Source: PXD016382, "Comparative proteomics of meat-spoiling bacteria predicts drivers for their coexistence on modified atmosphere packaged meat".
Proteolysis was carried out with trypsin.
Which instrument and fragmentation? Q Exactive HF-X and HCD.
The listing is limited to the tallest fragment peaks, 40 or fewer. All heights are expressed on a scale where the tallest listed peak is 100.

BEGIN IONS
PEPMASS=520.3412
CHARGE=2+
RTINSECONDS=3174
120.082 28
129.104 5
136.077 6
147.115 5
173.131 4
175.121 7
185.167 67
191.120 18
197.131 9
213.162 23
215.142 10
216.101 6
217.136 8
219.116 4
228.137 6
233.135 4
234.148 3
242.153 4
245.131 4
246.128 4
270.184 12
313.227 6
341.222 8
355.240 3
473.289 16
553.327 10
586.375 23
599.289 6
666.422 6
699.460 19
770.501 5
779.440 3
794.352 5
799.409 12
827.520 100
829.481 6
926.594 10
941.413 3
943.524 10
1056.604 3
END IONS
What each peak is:
  175.121 y1
  473.289 y4
  586.375 y5
  699.460 y6
  770.501 y7
  827.520 y8
  926.594 y9
  213.162 b2
  270.184 b3
  341.222 b4
  185.167 a2
  313.227 a4
  228.137 int(NI)
  242.153 int(GAL)
  355.240 int(GALL)
Interpretation: IVGALLANIR (0.99)
Modified residues: none; Formula: C47H86N14O12; Calculated monoisotopic mass: 1038.6550 Da; Precursor mass error: +12.4 ppm; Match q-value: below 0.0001; Source protein: Penicillin-binding protein (KII88_04440, A0AB35FZD1); Residues: 143-152; Order taken from the database: A7-I9
Apparently also in the isolation window: AFNTAINYLGHALR, charge 3, m/z 520.96; its peaks: b2 219.116, y5 553.327, y7 829.481, y8 943.524, y9 1056.604